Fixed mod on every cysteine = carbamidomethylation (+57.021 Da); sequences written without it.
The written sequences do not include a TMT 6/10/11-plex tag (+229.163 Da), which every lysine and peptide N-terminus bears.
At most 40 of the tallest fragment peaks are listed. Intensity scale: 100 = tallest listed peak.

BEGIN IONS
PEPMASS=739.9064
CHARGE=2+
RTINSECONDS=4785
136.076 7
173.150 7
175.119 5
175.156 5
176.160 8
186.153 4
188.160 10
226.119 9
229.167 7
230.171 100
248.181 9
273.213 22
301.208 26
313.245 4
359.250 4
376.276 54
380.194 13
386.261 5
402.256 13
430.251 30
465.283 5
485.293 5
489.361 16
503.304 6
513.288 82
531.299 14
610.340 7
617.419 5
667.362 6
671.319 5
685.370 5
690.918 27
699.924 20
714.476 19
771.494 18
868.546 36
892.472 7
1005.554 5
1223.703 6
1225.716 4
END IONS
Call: AET[Phospho]PGPQIK
P(correct): 99%
Alternatives: n/a
Modifications: phosphorylation on T3
Formula: C57[13C]8H110N13[15N]2O21P
Calculated mass: 1477.7947 Da
Precursor error: +2.4 ppm
Matched intensity: 78%
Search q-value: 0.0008
From protein: Nuclear migration protein nudC (Nudc, O35685)
Protein positions: 97-105
Organism: Mus musculus
Peaks accounted for:
226.119: int. PQ
230.171: tag ion
273.213: a1
301.208: b1
359.250: y1-NH3
376.276: y1
380.194: int. PGPQ
402.256: a2
430.251: b2
489.361: y2
513.288: b3-H3PO4
610.340: b4-H3PO4
617.419: y3
667.362: b5-H3PO4
690.918: precursor-H3PO4++
714.476: y4
771.494: y5
868.546: y6
892.472: b7-H3PO4
1005.554: b8-H3PO4

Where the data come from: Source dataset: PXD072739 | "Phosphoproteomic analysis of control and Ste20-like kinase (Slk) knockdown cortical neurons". The sample originates from Mus musculus. Neurons lysed in SDS buffer with phosphatase inhibitors, lyophilized, trypsin digested, TMT10plex labelled, pooled, phosphopeptide enriched, fractionated by hydrophilic ion chromatography, analysed by nano LC-MS/MS on a Q Exactive. Recorded for this sample: material: cultured cortical neurons; time: 14-15 days in vitro; medium: Basal Medium Eagle with B-27, FBS, glucose, L-glutamine; extract: phosphopeptide enrichment; mixed conditions: control vector (channels 126-128C) and Slk knockdown shRNA (channels 129N-131). Proteins were proteolysed with trypsin. Measured on Q Exactive (HCD).